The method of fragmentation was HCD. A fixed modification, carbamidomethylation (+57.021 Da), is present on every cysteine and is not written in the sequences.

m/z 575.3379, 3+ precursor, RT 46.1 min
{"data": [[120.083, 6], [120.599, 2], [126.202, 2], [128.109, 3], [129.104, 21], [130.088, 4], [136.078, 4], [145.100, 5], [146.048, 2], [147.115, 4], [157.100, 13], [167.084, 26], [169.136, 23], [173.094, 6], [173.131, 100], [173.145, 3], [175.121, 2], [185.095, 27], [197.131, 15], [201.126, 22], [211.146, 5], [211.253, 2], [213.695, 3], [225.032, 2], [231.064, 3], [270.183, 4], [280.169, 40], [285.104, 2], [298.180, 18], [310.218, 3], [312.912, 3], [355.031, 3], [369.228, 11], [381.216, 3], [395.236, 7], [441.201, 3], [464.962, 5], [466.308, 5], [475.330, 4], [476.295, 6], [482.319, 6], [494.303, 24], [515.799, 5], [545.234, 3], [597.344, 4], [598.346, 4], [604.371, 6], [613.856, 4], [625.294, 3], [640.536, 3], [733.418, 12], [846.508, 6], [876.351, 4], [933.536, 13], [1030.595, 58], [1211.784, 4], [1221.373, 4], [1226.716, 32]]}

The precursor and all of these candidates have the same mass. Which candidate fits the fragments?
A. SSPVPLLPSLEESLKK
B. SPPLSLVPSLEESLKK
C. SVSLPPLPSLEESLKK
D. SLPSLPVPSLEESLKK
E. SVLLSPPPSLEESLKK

Final answer: D, SLPSLPVPSLEESLKK. The matched b and y ions number 8 for A, 10 for B, 8 for C, 12 for D and 8 for E.

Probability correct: 0.99
Ion assignments: y_1 +K 147.115, y_4 +SLK 475.330, y_5 +E 604.371, y_6 +E 733.418, y_7 +L 846.508, y_8 +S 933.536, y_9 +P 1030.595, y_9 2+ 515.799, y_11 +PV 1226.716, y_11 2+ 613.856, b_2 +SL 201.126, b_3 +P 298.180, y_1-H2O 129.104, y_1-NH3 130.088, b_3-H2O 280.169, a_2 173.131, a_3 270.183, int PS-CO 157.100, int PS-H2O 167.084, int PV-CO 169.136, int PS 185.095, int PV 197.131, int LP 211.146, int LPV 310.218, int PVPS 381.216, int PSLP 395.236, int PSLPV 494.303